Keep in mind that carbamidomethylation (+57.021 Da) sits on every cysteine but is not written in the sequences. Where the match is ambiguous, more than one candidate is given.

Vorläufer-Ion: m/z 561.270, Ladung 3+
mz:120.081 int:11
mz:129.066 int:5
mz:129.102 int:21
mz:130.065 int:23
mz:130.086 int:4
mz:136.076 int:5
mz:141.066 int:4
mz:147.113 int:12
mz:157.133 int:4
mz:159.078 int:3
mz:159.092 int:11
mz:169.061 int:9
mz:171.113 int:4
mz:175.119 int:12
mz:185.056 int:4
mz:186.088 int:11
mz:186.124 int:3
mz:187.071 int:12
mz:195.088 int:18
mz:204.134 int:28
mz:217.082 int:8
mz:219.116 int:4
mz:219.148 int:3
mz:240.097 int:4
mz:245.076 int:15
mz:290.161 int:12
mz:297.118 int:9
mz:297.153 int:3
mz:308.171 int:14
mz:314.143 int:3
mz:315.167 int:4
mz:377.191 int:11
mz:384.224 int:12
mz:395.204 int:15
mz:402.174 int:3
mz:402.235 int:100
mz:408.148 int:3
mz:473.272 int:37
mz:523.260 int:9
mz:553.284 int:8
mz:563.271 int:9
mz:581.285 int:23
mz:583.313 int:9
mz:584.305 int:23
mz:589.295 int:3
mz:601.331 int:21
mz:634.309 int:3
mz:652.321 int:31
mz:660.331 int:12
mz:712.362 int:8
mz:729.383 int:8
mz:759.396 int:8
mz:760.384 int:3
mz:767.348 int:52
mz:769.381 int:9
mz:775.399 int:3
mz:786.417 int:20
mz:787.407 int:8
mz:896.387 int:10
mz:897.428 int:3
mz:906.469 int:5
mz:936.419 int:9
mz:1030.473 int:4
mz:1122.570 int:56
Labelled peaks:
y1 +K	147.113
y2 +G	204.134
y4 +PT	402.235
y5 +A	473.272
y6 +Q	601.331
y7 +Q	729.383
y8 +G	786.417
y10 +DE	1030.473
b2 +HG	195.088
b3 +L	308.171
b4 +S	395.204
b5 +W	581.285
b6 +A	652.321
b7 +D	767.348
b8 +E	896.387
y1-H2O	129.102
y1-NH3	130.086
y2-H2O	186.124
y4-H2O	384.224
y6-NH3	584.305
y7-NH3	712.362
y8-NH3	769.381
b3-H2O	290.161
b4-H2O	377.191
b5-H2O	563.271
b6-H2O	634.309
a5	553.284
TG-H2O internal	141.066
TG internal	159.078
GL internal	171.113
GQ internal	186.088
AD internal	187.071
DE-CO internal	217.082
DE internal	245.076
Imm-W	159.092
Likeliest peptide: HGLSWADEGQQAPTGK [99%]
Mods: none
Matched intensity: 71%
Cleavages seen: 13 of 15
From protein: Enoyl reductase (ER) domain-containing protein (BJF96_g7639, A0A2J8E3R8)
Protein positions: 151-166
Organism: Verticillium dahliae

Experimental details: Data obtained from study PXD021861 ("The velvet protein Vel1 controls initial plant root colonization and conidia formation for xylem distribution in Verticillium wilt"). The sample derives from Verticillium dahliae JR2. Experimental condition: strain: JR2; material: mycelium; medium: potato dextrose medium; time: 72 h growth; extract: GFP-Trap affinity pull-down. Protease used: trypsin. Acquisition was done on Q Exactive HF. Processing: isotope clusters collapsed and converted to charge 1; other peaks left as measured.